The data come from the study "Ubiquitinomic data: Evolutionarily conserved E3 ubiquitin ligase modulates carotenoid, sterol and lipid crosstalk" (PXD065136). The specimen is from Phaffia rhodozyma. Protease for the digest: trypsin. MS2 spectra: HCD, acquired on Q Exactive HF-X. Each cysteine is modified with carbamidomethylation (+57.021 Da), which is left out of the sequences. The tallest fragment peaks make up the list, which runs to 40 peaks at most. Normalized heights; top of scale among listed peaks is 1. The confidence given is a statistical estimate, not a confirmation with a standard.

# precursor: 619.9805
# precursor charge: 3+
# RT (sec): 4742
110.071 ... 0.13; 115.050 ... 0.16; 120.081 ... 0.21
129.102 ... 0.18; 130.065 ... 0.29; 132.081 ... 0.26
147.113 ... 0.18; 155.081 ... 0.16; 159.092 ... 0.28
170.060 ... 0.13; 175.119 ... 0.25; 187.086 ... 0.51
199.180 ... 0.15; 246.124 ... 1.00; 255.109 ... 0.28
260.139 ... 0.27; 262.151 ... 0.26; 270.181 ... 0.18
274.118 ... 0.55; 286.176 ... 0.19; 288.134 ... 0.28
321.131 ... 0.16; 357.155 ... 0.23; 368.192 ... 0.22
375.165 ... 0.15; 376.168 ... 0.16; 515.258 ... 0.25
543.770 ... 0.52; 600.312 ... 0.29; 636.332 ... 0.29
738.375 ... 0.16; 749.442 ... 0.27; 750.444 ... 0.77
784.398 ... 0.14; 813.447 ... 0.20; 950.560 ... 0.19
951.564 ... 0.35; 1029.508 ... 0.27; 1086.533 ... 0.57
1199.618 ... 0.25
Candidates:
- SWNGTIIGPGHTVFESR	0.90
Chemical formula: C83H124N24O25; Theoretical neutral mass: 1856.9169 Da; Precursor mass error: +1.5 ppm; Taxon: Phaffia rhodozyma; Order not fixed by the main ion series: S1-W2, N3-I6, P9-H11, T12-E15
Assignments: y_1 175.12, y_2 262.15, y_6 738.38, y_9 1029.51, y_9^2+ 515.26, y_10 1086.53, y_10^2+ 543.77, y_11 1199.62, y_11^2+ 600.31, b_2 274.12, y_15-NH3^2+ 784.40, a_2 246.12, GP internal 155.08, imm(H) 110.07, imm(F) 120.08, imm(W) 159.09